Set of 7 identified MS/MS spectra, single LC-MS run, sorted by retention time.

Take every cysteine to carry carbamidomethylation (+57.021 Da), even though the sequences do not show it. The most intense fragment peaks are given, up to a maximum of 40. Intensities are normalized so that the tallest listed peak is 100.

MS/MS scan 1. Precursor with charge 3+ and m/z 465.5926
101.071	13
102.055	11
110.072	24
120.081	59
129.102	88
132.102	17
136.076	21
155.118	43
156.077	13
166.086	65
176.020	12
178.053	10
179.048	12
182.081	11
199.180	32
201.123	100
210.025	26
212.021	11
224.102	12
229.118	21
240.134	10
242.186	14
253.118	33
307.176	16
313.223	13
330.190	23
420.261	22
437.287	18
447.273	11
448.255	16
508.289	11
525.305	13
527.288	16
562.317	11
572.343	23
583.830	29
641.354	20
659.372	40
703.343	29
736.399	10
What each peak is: y(1) +L = 132.102; y(5) = 562.317; y(6) +P = 659.372; y(6)++ = 330.190; y(9)++ +KEH = 527.288; y(10)++ +L = 583.830; b(2) +DI = 229.118; b(6) = 736.399; a(2) = 201.123; LKEH internal = 508.289; immonium Q = 101.071; immonium E = 102.055; immonium H = 110.072
Candidate peptides:
  DILKEHPSQKSL (probable, 90%)

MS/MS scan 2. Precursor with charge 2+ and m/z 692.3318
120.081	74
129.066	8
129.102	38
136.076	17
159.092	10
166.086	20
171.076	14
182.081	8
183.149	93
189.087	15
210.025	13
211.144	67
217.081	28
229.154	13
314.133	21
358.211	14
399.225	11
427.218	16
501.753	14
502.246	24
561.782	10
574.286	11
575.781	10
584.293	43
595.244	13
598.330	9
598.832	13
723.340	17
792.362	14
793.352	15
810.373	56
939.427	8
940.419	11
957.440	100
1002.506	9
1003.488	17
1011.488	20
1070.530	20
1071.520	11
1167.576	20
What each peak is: y(1) +F = 166.086; y(7) = 595.244; y(8) +K = 723.340; y(9) +S = 810.373; y(10) +F = 957.440; y(11) +L = 1070.530; y(12) +P = 1167.576; y(12)++ = 584.293; b(2) +TD = 217.081; b(3) +P = 314.133; b(4) +L = 427.218; b(5) +F = 574.286; y(9)-H2O = 792.362; y(9)-NH3 = 793.352; y(10)-H2O = 939.427; y(10)-NH3 = 940.419; y(12)-NH3++ = 575.781; a(2) = 189.087; a(4) = 399.225; PL-CO internal = 183.149; PL internal = 211.144; PLF internal = 358.211; immonium F = 120.081
Candidate peptides:
  TDPLFSKSGGGGNF (secure, 99%)

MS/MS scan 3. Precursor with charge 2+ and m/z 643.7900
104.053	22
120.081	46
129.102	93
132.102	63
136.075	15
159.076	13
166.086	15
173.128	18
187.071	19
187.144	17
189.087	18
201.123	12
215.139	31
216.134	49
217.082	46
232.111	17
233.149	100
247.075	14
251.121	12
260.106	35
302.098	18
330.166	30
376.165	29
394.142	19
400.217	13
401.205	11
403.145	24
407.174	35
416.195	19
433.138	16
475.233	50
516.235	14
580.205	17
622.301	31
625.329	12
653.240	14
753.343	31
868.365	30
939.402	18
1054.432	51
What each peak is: y(1) +L = 132.102; y(2) +T = 233.149; b(2) +SK = 216.134; b(3) +C = 376.165; b(4) +V = 475.233; b(5) +F = 622.301; b(6) +M = 753.343; b(7) +D = 868.365; b(8) +A = 939.402; b(9) +D = 1054.432; y(2)-H2O = 215.139; y(3)-H2O = 330.166; y(4)-H2O = 401.205; DA-CO internal = 159.076; DA internal = 187.071; DT-CO internal = 189.087; DT internal = 217.082; CV-CO internal = 232.111; MD internal = 247.075; CV internal = 260.106; DAD internal = 302.098; FMD internal = 394.142; DADT internal = 403.145; CVF internal = 407.174; MDAD internal = 433.138; immonium M = 104.053; immonium F = 120.081
Candidate peptides:
  SKCVFMDADTL (secure, 99%)

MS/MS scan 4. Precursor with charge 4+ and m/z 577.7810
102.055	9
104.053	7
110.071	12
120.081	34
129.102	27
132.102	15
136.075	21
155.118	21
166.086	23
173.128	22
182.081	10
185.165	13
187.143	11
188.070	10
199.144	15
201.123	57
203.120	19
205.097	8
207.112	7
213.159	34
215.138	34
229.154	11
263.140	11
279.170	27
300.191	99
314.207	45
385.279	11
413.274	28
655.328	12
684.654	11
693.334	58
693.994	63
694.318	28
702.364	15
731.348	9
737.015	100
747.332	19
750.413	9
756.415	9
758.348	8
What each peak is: y(1) +L = 132.102; y(2) +P = 229.154; y(6) = 702.364; y(19)+++ = 693.334; y(20)+++ +M = 737.015; b(14)++ = 747.332; b(19)+++ = 693.994; a(2) = 203.120; immonium E = 102.055; immonium M = 104.053
Candidate peptides:
  VMDRMGSVERMGSGIERMGPL (probable, 90%)

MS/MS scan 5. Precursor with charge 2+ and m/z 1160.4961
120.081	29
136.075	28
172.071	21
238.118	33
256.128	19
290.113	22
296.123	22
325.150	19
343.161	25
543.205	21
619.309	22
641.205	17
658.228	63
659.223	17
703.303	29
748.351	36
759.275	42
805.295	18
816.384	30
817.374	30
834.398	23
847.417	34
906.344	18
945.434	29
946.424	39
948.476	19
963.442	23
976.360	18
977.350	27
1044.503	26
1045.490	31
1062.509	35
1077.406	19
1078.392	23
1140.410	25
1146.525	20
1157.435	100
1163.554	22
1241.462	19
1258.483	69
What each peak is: y(2) +NY = 296.123; y(10) = 1157.435; y(11) +T = 1258.483; b(8) = 834.398; b(9) +E = 963.442; b(10) +V = 1062.509; b(11) +T = 1163.554; y(10)-NH3 = 1140.410; y(11)-NH3 = 1241.462; b(7)-H2O = 703.303; b(8)-H2O = 816.384; b(8)-NH3 = 817.374; b(9)-H2O = 945.434; b(10)-H2O = 1044.503; b(10)-NH3 = 1045.490; b(11)-NH3 = 1146.525; GN internal = 172.071; PSA-H2O internal = 238.118; PSA internal = 256.128; PSAS internal = 343.161; PDSEN internal = 543.205; PSASYL internal = 619.309; PDSEND internal = 658.228; immonium F = 120.081; immonium Y = 136.075
Candidate peptides:
  NTPSASYLEVTPDSENDFGNY (probable, 90%)

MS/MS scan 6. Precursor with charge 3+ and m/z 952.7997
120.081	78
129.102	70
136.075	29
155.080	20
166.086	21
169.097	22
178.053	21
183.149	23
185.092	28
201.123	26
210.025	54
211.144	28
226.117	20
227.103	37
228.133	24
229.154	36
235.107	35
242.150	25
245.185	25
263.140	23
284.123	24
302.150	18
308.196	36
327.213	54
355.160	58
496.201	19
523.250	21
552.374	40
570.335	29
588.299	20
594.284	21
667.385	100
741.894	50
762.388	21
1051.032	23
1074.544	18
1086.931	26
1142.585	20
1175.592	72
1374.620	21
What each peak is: y(1) +F = 166.086; y(10) = 1175.592; y(10)++ = 588.299; y(13)++ +PPI = 741.894; y(20)++ = 1074.544; b(3) +ADP = 284.123; b(4) +A = 355.160; b(6) +PA = 523.250; b(7) +A = 594.284; b(15) = 1374.620; PPI internal = 308.196; PGPED internal = 496.201; immonium F = 120.081
Candidate peptides:
  ADPAPAADPGPEDIGPPIPEADELLNKF (probable, 90%)

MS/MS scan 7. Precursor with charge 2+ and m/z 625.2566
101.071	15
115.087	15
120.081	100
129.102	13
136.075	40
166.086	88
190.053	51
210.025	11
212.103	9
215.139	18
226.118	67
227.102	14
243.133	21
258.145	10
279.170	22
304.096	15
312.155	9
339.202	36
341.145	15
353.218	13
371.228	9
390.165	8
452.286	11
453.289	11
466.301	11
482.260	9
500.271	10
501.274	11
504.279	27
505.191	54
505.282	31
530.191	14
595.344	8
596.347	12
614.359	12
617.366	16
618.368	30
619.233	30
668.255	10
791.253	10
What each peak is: y(1) +F = 166.086; y(2) +L = 279.170; b(1) +[Acetyl]-M[Oxidation] = 190.053; b(2) +N = 304.096; b(4) +PE = 530.191; b(6)-NH3 = 791.253; NPE internal = 341.145; PEY internal = 390.165; PEYD internal = 505.191; PEYDY internal = 668.255; immonium F = 120.081; immonium Y = 136.075
Candidate peptides:
  [Acetyl]-M[Oxidation]NPEYDYLF (secure, 99%)

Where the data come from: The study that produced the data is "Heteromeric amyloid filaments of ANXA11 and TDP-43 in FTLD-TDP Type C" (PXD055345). Sample from Homo sapiens. Sarkosyl-insoluble filaments were extracted from cortex of individuals with FTLD-TDP Type C and analysed by chymotryptic peptide mass spectrometry. The aim was to identify the proteins that make up the filaments, including ANXA11 together with TDP-43. Runs are STAGE-tip peptide fractions from two individuals. Proteins were cut into peptides with chymotrypsin. How were the spectra acquired? On Q Exactive Plus, using HCD.